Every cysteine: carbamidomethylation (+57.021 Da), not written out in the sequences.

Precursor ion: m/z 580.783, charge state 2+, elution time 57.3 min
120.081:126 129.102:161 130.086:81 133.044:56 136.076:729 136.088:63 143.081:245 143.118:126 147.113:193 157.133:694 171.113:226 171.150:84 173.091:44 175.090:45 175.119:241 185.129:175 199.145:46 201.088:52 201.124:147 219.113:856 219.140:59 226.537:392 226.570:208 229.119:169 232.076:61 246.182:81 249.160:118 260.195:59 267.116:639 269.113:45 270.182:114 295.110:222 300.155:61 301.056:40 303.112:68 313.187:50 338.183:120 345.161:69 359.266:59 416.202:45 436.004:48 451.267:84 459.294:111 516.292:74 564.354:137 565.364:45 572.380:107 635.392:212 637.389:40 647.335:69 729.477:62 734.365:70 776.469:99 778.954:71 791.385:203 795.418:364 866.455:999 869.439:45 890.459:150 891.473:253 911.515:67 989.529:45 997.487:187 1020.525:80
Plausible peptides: {"YMACALLYR": 0.99}
PTMs: only the fixed ones; Molecular formula: C52H81N13O13S2; Share of listed intensity explained: 39%; Bonds covered: 8 of 8; Measured neutral mass: 1159.551 Da; Residues the ladder does not order: none
Assigned peaks:
133.04,immonium C(cam)
136.08,immonium Y
175.12,y(1)
267.12,a(2)
295.11,b(2)
303.11,int. ACA
338.18,y(2)
345.16,int. CAL
451.27,y(3)
564.35,y(4)
635.39,y(5)
795.42,y(6)
866.46,y(7)
997.49,y(8)

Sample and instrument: The sample was sourced from Fomitopsis pinicola. The digestion used trypsin. Spectra from Orbitrap Exploris 480.